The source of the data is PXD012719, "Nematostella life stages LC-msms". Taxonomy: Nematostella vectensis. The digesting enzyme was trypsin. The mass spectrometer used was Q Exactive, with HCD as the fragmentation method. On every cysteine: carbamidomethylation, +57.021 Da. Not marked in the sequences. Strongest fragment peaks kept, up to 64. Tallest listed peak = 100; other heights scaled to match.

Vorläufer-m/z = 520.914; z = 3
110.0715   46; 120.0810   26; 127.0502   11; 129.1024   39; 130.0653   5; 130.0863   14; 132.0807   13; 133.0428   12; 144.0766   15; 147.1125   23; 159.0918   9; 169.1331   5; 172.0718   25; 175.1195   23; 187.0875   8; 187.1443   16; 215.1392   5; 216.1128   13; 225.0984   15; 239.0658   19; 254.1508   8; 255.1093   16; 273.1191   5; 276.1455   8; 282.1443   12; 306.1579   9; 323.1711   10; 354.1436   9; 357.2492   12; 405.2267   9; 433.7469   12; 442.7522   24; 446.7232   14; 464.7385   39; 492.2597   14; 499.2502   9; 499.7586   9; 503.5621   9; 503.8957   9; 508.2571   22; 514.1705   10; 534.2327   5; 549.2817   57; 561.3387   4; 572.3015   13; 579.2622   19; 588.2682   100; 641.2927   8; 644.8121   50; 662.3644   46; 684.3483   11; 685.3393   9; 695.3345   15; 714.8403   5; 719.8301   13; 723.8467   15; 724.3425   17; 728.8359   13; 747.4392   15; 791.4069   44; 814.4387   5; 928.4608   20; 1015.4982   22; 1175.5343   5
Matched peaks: y10²⁺ = 588.2682 | y5 = 549.2817 | y11²⁺ = 644.8121 | y6 = 662.3644 | H immonium = 110.0715 | y7 = 791.4069 | y8²⁺ = 464.7385 | b2 = 172.0718 | y1 = 175.1195 | y9²⁺ = 508.2571 | y9 = 1015.4982 | y8 = 928.4608 | y10-H2O²⁺ = 579.2622 | y13²⁺ 13C = 724.3425 | b3-H2O = 255.1093 | internal-TI-CO = 187.1443 | a2 = 144.0766 | y12²⁺ = 695.3345 | internal-SH = 225.0984 | y13²⁺ = 723.8467 | y4 = 492.2597 | C(cam) immonium = 133.0428 | y6-NH3²⁺ = 323.1711 | internal-CSHE = 514.1705 | y9-H2O²⁺ = 499.2502 | y2 = 306.1579 | y3 = 405.2267 | internal-SHE = 354.1436 | y13-H2O²⁺ = 714.8403 | y10 = 1175.5343 | b3 = 273.1191 | internal-TI = 215.1392
Call: NGTICSHELGSVMR - 99%
Formula: C62H105N21O22S2
Protein match: EF-hand domain-containing protein (NEMVEDRAFT_v1g236522, A7RPP0)
Position in protein: 25-38
Observed mass: 1559.720 Da
Order not shown by the fragments: none
Probably co-isolated: GVHSVGFPLK [z=2] - y1 = 147.1125 | y3 = 357.2492 | y5 = 561.3387 | b7 = 684.3483 | y7 = 747.4392